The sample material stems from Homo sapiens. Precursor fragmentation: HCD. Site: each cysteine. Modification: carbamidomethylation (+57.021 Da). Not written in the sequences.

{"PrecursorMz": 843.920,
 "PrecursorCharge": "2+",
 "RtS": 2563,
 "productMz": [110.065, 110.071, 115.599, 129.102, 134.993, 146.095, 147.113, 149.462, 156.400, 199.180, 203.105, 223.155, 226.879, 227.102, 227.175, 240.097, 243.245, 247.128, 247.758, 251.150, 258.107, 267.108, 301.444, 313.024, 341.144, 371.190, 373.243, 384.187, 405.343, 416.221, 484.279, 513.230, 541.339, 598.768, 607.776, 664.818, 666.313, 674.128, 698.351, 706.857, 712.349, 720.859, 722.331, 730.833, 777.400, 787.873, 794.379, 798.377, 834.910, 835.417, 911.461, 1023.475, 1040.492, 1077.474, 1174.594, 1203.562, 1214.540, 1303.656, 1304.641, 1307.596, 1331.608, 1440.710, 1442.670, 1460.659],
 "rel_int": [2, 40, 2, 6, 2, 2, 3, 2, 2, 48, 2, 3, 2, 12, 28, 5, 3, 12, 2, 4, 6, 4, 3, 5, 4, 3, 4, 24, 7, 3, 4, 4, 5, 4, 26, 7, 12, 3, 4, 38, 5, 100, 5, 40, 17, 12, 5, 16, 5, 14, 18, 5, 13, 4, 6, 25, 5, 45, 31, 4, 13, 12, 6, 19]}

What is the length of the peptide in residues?
13 residues in total.

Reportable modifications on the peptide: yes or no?
Nope.

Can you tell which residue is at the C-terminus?
D (aspartate).

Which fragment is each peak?
y2 247.128; y3 384.187; y4 513.230; y6 798.377; y7 911.461; y8 1040.492; y9 1203.562; y10 1331.608; y10^2+ 666.313; y11 1460.659; y11^2+ 730.833; b2 227.175; b4 484.279; b9 1174.594; b10 1303.656; b11 1440.710; b11^2+ 720.859; b12^2+ 777.400; y8-17 1023.475; y11-18 1442.670; y11-17^2+ 722.331; b11-17^2+ 712.349; a2 199.180; prec-18^2+ 834.910; prec-17^2+ 835.417; int. HI-28 223.155; int. EQ-18 240.097; int. HI 251.150; int. EQ 258.107; int. EH 267.108; int. IEQ 371.190; imm H 110.071

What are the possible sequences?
{"LIEQYELREEHID": "99%"}

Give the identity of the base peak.
Peak m/z 720.859 -> b11^2+: the first 11 residues (LIEQYELREEH), charge 2+.

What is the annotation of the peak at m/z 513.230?
m/z 513.230 = y4; the last 4 residues (EHID), charge 1+.

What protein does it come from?
Alpha-taxilin (TXLNA, P40222), residues 312 to 324.

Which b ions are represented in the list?
b2, b4, b9, b10, b11 and b12.